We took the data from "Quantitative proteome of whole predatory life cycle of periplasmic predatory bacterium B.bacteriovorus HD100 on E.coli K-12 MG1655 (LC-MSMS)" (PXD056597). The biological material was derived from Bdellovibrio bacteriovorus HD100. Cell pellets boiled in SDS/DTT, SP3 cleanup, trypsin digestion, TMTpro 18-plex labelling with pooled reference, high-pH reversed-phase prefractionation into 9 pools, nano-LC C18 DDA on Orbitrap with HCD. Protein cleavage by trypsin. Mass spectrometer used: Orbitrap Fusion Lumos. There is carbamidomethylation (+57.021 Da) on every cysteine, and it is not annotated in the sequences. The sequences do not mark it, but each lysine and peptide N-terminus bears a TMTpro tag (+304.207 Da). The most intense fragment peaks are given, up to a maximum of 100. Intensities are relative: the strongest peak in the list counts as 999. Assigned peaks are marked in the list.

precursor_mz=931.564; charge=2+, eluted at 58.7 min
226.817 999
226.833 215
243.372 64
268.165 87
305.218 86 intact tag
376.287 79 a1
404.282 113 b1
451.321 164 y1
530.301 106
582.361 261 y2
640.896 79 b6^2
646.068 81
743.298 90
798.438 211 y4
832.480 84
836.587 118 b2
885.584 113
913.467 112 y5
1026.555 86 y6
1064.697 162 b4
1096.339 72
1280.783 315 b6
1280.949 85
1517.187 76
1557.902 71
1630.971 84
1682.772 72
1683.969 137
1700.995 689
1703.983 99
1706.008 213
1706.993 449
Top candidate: VKLDTDMK (0.99)
Calculated monoisotopic mass: 1861.1165 Da
Share of listed intensity explained: 31%
Backbone bonds with an ion: 6 of 7
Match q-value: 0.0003
Source protein: Peptidyl-prolyl cis-trans isomerase (fkpA, Q6MK44)